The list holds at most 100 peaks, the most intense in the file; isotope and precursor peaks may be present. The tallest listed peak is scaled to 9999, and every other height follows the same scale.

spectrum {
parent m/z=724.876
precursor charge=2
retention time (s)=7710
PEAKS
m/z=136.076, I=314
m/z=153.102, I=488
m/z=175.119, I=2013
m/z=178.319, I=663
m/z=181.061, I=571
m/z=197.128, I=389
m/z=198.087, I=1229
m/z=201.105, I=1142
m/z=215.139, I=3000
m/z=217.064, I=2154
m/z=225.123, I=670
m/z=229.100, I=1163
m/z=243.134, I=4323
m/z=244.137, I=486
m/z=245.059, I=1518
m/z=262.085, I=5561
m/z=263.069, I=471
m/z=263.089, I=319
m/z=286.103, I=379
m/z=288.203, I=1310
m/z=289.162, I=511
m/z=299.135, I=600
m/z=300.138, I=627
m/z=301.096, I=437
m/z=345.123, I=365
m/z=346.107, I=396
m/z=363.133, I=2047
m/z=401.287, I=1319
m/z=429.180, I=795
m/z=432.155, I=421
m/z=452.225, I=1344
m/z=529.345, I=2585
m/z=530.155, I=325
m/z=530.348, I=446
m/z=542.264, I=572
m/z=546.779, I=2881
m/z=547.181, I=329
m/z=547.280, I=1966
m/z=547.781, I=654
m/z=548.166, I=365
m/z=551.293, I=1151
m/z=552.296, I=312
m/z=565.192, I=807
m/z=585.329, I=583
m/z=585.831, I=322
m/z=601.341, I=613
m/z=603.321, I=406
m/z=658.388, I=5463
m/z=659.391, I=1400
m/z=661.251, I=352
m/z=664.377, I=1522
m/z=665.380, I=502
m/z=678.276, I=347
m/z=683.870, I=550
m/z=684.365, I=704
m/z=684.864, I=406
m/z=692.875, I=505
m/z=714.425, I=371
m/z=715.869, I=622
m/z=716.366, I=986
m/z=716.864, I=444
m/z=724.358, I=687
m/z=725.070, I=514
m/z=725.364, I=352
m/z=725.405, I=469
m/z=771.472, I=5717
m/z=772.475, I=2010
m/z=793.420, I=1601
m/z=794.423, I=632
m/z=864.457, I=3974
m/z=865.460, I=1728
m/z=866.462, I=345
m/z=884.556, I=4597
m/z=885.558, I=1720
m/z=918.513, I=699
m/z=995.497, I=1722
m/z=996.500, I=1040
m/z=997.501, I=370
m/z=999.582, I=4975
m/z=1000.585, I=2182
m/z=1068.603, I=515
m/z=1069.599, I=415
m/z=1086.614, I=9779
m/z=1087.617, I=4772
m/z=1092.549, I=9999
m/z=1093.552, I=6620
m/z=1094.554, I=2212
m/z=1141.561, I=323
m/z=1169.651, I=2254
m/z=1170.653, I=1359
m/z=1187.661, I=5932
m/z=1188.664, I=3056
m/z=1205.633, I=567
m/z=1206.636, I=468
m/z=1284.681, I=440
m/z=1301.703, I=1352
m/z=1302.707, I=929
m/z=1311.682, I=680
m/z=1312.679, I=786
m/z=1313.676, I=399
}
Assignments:
| m/z | ion |
|---|---|
| 1086.614 | y9 |
| 1187.661 | y10 |
| 771.472 | y6 |
| 262.085 | b2 |
| 658.388 | y5 |
| 999.582 | y8 |
| 1087.617 | y9 M+1 |
| 884.556 | y7 |
| 1188.664 | y10 M+1 |
| 529.345 | y4 |
| 1169.651 | y10-18 |
| 1000.585 | y8 M+1 |
| 363.133 | b3 |
| 175.119 | y1 |
| 772.475 | y6 M+1 |
| 885.558 | y7 M+1 |
| 245.059 | b2-17 |
| 659.391 | y5 M+1 |
| 1170.653 | y10-18 M+1 |
| 1301.703 | y11 |
| 401.287 | y3 |
| 288.203 | y2 |
| 198.087 | b2-64 |
| 716.366 | parent-17^2 |
| 1302.707 | y11 M+1 |
| 565.192 | b5 |
| 715.869 | parent-18^2 |
| 299.135 | b3-64 |
| 585.329 | y10-18^2 |
| 1068.603 | y9-18 |
| 692.875 | parent-64^2 |
| 530.348 | y4 M+1 |
| 716.864 | parent-17^2 M+1 |
| 1284.681 | y11-17 |
| 432.155 | b4-18 |
| 1069.599 | y9-18 M+1 |
| 346.107 | b3-17 |
| 548.166 | b5-17 |
| 345.123 | b3-18 |
| 661.251 | b6-17 |
| 678.276 | b6 |
| 547.181 | b5-18 |
| 585.831 | y10-18^2 M+1 |
| 263.089 | b2 M+1 |
Match: M[+15.9949]NTSDLLEQLLR
Certainty: 99%
Molecular formula: C60H105N17O22S; Matched intensity: 55%; Precursor neutral mass: 1447.737 Da; Order not fixed by the main ion series: none
Probable co-eluting peptide: ELLPMAELVYGGR, 2+, precursor 724.38. Ions: b2 243.134, y3 289.162, y4 452.225, y5 551.293, y6 664.377, y7 793.420, y8 864.457, y9 995.497, y10 1092.549, y11 1205.633

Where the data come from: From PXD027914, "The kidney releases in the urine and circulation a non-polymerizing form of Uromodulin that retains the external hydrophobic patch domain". Recorded for this sample: organism: Homo sapiens; method: Orbitrap Fusion Lumos, trypsin digest, EThcD. Protease: trypsin. MS2 fragmentation method: HCD.